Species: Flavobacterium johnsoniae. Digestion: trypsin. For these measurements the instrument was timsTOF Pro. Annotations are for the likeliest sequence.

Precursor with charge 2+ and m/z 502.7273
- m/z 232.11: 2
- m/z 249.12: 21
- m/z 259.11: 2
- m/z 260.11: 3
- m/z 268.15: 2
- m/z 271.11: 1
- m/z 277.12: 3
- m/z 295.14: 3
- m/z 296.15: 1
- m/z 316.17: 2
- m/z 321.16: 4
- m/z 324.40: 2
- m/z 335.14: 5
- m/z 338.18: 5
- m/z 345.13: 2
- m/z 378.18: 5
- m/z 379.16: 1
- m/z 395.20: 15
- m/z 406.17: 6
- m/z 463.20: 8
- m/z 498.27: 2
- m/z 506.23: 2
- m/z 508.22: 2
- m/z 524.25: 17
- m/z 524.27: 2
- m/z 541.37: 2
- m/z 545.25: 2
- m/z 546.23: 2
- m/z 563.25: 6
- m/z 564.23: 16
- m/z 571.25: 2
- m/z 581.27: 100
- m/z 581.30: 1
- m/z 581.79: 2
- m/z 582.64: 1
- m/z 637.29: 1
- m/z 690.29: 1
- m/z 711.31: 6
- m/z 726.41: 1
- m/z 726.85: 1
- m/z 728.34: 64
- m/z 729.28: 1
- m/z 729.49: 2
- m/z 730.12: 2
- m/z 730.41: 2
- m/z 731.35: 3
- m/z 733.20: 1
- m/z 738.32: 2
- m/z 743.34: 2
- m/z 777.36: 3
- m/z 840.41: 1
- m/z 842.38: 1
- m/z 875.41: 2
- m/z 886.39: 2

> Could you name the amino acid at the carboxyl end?
Arginine, R.

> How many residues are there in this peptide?
Residue count: 8.

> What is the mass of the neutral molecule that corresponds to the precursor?
1003.440 Da; that is (m/z − 1.00728) times 2.

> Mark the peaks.
338.18 = y2 +YR; 395.20 = y3 +G; 524.25 = y4 +E; 581.27 = y5 +G; 728.34 = y6 +F; 875.41 = y7 +F; 277.12 = b2 +EF; 321.16 = y2-NH3; 378.18 = y3-NH3; 506.23 = y4-H2O; 563.25 = y5-H2O; 711.31 = y6-NH3; 259.11 = b2-H2O; 463.20 = b4-H2O; 249.12 = a2; 295.14 = int. FF

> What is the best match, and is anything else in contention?
EFFGEGYR
Probability correct: 0.99

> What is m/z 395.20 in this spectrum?
Identity of m/z 395.20: y3 - the last 3 residues (GYR), charge 1+.

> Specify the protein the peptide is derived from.
Starch-binding associating with outer membrane (SAMN05444388_11738, A0A1M5VFK1), residues 571 to 578.

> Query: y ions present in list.
y2, y3, y4, y5, y6 and y7.